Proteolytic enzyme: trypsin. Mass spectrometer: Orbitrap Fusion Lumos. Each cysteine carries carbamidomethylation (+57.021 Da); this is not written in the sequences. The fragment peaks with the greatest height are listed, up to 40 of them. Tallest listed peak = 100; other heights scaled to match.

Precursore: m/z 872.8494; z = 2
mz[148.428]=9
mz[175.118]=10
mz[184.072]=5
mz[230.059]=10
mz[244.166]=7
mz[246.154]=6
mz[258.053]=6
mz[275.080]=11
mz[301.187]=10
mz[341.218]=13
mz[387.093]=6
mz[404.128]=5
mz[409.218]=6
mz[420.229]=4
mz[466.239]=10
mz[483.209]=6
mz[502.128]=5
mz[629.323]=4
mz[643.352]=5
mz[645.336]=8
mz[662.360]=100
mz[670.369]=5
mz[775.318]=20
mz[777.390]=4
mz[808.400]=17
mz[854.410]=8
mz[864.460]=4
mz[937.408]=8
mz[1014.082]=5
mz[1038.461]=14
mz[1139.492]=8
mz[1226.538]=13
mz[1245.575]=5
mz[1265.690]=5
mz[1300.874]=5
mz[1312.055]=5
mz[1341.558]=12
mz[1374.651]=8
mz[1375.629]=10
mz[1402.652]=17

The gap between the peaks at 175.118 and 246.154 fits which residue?
With a residue mass of 71.037, alanine (A) matches the gap of 71.036.

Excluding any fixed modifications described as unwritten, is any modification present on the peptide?
No, none.

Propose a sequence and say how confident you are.
CNEDSTTCDPVGYAR
P(correct): 99%

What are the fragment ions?
175.12 y1; 246.15 y2; 409.22 y3; 466.24 y4; 662.36 y6; 777.39 y7; 937.41 y8; 1038.46 y9; 1226.54 y11; 1341.56 y12; 275.08 b2; 645.34 y6-NH3; 258.05 b2-NH3; 387.09 b3-NH3; 502.13 b4-NH3

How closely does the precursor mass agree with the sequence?
The theoretical value, m/z 872.8487, yields a relative error of +0.8 ppm.